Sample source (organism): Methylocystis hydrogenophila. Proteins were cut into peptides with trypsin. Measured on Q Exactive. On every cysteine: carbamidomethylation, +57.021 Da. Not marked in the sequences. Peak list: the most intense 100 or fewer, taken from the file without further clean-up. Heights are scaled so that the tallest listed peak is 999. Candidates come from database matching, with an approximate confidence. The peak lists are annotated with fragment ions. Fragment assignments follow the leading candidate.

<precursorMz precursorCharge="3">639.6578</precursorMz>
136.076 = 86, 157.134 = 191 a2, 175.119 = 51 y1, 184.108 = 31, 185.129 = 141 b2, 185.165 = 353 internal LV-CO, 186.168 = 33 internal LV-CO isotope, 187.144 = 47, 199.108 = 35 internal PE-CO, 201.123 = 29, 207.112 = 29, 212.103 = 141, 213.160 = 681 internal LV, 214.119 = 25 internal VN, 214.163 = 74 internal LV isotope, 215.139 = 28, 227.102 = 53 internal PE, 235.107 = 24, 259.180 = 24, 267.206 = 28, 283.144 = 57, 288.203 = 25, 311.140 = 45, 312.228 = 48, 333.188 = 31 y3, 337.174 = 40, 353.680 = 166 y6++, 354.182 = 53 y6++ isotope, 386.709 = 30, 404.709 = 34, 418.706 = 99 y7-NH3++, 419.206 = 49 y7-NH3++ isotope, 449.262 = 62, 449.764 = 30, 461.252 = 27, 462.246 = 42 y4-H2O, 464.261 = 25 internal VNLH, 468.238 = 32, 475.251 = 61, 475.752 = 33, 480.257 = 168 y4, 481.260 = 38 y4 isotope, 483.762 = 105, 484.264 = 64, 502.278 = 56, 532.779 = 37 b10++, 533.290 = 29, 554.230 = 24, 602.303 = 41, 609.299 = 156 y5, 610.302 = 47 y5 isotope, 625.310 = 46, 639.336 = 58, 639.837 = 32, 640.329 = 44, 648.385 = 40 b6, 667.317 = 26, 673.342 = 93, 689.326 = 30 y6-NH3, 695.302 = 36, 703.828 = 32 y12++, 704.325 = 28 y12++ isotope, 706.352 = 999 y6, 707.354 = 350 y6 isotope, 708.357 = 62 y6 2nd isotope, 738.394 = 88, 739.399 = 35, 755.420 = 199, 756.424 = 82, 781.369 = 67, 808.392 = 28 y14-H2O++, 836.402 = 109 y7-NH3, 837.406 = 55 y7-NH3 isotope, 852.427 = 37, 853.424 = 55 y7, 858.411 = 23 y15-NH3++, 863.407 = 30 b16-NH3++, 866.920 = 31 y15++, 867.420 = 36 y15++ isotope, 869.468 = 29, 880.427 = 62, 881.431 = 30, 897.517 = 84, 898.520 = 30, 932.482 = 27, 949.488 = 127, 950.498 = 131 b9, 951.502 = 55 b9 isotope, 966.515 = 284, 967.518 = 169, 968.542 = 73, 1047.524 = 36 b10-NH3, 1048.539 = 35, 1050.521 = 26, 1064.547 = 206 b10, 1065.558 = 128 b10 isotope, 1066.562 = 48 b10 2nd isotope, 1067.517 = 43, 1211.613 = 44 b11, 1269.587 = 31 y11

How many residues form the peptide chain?
The peptide is 17 residues long.

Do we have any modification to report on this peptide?
No reportable modification.

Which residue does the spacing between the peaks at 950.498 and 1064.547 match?
For a gap of 114.049, the match is asparagine (N), with residue mass 114.043.

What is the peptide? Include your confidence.
ALVNLHSTNNFPEFTGR (0.99)

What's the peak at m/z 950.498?
m/z 950.498 = b9; the first 9 residues (ALVNLHSTN), charge 1+.

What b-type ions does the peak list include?
b2, b6, b9, b10 and b11.